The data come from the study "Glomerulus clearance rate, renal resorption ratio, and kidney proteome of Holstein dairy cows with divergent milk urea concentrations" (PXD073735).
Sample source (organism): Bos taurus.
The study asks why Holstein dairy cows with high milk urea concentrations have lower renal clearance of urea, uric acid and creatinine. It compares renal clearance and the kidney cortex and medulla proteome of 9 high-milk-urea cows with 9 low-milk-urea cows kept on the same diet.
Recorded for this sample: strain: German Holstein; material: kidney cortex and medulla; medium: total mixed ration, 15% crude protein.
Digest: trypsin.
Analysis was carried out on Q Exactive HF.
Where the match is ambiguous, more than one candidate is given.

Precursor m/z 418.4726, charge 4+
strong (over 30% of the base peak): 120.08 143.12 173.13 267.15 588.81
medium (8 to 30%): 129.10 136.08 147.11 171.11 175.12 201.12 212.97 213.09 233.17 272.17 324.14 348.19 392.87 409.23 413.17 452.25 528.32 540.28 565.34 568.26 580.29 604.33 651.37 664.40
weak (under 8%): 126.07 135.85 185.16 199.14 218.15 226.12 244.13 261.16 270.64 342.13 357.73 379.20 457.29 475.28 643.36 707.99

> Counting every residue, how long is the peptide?
The peptide has 14 residues.

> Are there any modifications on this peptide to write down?
No modifications to list.

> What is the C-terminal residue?
Arginine, symbol R.

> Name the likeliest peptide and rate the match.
{"SLFFPDEAINKHPR": "99%"}

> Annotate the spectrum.
Imm-F at 120.08, a2 at 173.13, y1 at 175.12, b2 at 201.12, internal-PD at 213.09, internal-LF-CO at 233.17, internal-LF at 261.16, y2 at 272.17, internal-PDE at 342.13, b3 at 348.19, y10 3+ at 392.87, y3 at 409.23, internal-PDEA at 413.17, y9 2+ at 540.28, y10-NH3 2+ at 580.29, y10 2+ at 588.81, y5 at 651.37

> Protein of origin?
Glutamate--cysteine ligase (GCLC, A0A3Q1MN33), residues 178 to 191.

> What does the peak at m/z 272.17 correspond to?
The signal at m/z 272.17 is annotated y2: the last 2 residues (PR), charge 1+.